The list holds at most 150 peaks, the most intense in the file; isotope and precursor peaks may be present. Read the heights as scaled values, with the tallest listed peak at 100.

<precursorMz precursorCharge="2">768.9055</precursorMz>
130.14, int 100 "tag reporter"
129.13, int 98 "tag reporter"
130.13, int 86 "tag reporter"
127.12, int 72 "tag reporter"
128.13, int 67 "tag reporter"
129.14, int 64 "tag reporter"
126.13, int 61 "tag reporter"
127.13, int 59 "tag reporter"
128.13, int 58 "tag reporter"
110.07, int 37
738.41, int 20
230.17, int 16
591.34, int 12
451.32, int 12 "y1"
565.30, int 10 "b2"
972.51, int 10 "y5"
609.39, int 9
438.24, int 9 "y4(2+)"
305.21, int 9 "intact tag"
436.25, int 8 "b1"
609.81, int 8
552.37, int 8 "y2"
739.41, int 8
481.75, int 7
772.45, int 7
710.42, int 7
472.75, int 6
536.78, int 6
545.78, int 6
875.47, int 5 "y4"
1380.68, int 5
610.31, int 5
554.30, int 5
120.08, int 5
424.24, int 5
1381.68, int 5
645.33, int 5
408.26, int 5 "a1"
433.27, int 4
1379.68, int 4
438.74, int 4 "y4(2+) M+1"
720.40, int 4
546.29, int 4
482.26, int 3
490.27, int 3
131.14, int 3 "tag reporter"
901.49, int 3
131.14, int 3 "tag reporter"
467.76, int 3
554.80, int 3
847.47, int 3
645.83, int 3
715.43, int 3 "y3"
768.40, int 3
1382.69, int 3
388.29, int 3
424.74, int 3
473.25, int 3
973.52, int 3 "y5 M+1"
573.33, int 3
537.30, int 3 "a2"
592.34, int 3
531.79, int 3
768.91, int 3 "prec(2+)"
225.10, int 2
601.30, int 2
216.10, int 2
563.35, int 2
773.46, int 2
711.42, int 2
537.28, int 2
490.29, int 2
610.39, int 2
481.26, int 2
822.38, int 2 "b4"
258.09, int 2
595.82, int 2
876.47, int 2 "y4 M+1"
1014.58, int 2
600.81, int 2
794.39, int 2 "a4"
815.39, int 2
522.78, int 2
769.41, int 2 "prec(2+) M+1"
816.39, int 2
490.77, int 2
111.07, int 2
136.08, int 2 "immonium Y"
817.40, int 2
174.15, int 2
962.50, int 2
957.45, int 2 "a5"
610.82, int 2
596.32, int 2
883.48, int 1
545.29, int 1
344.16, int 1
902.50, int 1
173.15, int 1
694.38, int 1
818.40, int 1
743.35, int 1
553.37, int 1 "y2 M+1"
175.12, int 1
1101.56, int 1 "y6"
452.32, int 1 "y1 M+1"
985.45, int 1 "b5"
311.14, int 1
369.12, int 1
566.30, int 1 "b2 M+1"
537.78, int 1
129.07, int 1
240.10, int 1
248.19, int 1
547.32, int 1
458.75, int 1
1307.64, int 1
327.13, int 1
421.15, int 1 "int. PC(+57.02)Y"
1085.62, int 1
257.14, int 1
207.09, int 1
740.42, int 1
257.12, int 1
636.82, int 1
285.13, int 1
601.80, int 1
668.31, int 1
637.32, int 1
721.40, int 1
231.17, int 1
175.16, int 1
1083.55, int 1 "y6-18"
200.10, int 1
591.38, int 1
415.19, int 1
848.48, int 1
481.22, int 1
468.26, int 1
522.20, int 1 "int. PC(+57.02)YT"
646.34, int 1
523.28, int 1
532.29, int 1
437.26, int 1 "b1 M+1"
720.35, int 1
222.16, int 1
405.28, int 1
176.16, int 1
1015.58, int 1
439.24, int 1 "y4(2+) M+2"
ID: (+304.21)-MEPC(+57.02)YTK(+304.21)
How sure: 99%
Modifications: a TMTpro tag on the N-terminus, carbamidomethylation on C4 and a TMTpro tag on K7
Backbone bonds with an ion: 6 of 6
Protein: Protein Niban 1 (NIBAN1, Q9BZQ8)
Stretches of unproven order: none
Looks chimeric with: (+304.21)-QGTFHSQQALEYGTK(+304.21), charge 3, m/z 768.41; its peaks: 490.29 -> b2 | 591.34 -> b3 | 609.39 -> y3 | 738.41 -> b4 | 772.45 -> y4 | 901.49 -> y5 | 962.50 -> b6 | 1014.58 -> y6 | 1085.62 -> y7

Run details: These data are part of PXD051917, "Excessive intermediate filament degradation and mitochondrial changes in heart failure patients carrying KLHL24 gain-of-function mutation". The sample analysed here came from Homo sapiens. Proteins were digested with trypsin. Spectra from Orbitrap Exploris 480, fragmentation method HCD.